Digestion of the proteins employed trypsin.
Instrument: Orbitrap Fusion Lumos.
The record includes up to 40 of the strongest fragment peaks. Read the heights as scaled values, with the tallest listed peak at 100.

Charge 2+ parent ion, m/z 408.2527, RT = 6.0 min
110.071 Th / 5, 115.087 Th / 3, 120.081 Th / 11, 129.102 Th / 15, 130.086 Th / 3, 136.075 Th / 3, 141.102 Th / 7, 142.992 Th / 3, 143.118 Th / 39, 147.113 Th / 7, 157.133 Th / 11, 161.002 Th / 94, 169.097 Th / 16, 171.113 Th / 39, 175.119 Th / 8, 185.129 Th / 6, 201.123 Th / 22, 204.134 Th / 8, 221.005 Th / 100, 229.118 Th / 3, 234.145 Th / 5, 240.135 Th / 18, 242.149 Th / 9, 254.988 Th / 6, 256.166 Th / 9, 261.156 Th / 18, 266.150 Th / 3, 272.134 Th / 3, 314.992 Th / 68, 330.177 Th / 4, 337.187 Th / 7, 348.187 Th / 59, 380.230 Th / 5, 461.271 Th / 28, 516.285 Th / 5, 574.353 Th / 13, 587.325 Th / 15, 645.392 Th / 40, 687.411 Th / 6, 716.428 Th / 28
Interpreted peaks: 147.113 y1 +K; 204.134 y2 +G; 261.156 y3 +G; 348.187 y4 +S; 461.271 y5 +I; 574.353 y6 +L; 645.392 y7 +A; 716.428 y8 +A; 171.113 b2 +VA; 242.149 b3 +A; 129.102 y1-H2O; 130.086 y1-NH3; 330.177 y4-H2O; 143.118 a2; 256.166 internal AAL
Suggested sequence: VAALISGGK
Confidence: high
Mods: none | Precursor neutral mass: 814.491 Da